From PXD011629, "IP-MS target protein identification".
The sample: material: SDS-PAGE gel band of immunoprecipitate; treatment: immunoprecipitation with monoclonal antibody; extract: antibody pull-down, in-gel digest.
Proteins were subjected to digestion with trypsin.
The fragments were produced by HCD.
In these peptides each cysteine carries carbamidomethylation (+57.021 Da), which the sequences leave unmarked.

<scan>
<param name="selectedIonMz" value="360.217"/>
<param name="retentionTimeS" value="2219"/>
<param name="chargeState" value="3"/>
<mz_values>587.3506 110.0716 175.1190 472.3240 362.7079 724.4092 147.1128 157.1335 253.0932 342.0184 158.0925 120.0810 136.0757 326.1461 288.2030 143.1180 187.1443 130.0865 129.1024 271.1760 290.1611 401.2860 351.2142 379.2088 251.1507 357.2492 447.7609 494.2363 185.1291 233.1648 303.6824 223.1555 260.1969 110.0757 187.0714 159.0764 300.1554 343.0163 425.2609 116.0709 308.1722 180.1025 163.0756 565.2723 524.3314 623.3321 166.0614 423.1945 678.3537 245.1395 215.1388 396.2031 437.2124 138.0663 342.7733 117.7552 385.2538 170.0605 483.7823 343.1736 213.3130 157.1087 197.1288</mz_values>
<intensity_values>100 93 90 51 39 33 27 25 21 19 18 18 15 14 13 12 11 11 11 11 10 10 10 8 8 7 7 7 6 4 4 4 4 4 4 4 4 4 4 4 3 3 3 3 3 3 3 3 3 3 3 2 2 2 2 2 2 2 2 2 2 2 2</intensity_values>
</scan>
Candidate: LAGLHDAILR (prob. 0.99)
Mods: none | Formula: C48H83N15O13 | Explained intensity: 69% | Species: Homo sapiens | Observed mass: 1077.629 Da | Residues the ladder does not order: L1-A2, G3-L4
Ion assignments:
| m/z | ion |
|---|---|
| 175.1190 | y1 |
| 288.2030 | y2 |
| 401.2860 | y3 |
| 472.3240 | y4 |
| 587.3506 | y5 |
| 724.4092 | y6 |
| 362.7079 | y6^2 |
| 447.7609 | y8^2 |
| 185.1291 | b2 |
| 678.3537 | b7 |
| 157.1087 | y1-18 |
| 158.0925 | y1-17 |
| 271.1760 | y2-17 |
| 157.1335 | a2 |
| 159.0764 | DA-28 internal |
| 187.0714 | DA internal |
| 223.1555 | LH-28 internal |
| 251.1507 | LH internal |
| 253.0932 | HD internal |
| 300.1554 | DAI internal |
| 308.1722 | GLH internal |
| 379.2088 | AGLH internal |
| 437.2124 | LHDA internal |
| 110.0716 | H immonium |